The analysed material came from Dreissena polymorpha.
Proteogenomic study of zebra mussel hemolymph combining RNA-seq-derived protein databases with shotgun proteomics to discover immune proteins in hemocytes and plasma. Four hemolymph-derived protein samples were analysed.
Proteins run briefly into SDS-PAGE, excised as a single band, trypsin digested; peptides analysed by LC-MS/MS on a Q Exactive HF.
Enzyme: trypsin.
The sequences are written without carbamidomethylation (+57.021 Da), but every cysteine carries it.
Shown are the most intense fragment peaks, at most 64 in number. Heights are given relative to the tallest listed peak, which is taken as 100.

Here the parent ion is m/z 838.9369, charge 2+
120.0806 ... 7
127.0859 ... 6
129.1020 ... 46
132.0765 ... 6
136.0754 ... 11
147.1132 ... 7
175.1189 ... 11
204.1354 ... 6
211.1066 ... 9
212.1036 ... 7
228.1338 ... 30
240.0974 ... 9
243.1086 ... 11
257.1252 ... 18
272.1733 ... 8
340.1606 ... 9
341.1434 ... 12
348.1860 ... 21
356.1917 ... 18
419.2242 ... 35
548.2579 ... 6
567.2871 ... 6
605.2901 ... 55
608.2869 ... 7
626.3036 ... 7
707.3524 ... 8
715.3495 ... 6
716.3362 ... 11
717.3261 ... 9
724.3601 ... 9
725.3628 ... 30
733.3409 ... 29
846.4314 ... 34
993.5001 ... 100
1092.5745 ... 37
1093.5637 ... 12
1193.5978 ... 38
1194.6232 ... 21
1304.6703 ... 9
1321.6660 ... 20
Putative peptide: LNQQTVFIQGEAGSGK
P(correct): 99%
Modifications: none; Theoretical neutral mass: 1675.8529 Da; Share of listed intensity explained: 78%; Protein match: NACHT domain-containing protein (DPMN_171507, A0A9D4IFM6); Species: Dreissena polymorpha; Neutral mass: 1675.859 Da
Interpreted peaks:
120.0806  imm(F)
129.1020  y1-18
147.1132  y1
204.1354  y2
211.1066  b2-17
228.1338  b2
243.1086  int(NQ)
257.1252  int(QQ)
348.1860  y4
356.1917  b3
419.2242  y5
548.2579  y6
567.2871  b5-18
605.2901  y7
715.3495  y8-18
725.3628  y14(2+)
733.3409  y8
846.4314  y9
993.5001  y10
1092.5745  y11
1193.5978  y12
1304.6703  y13-17
1321.6660  y13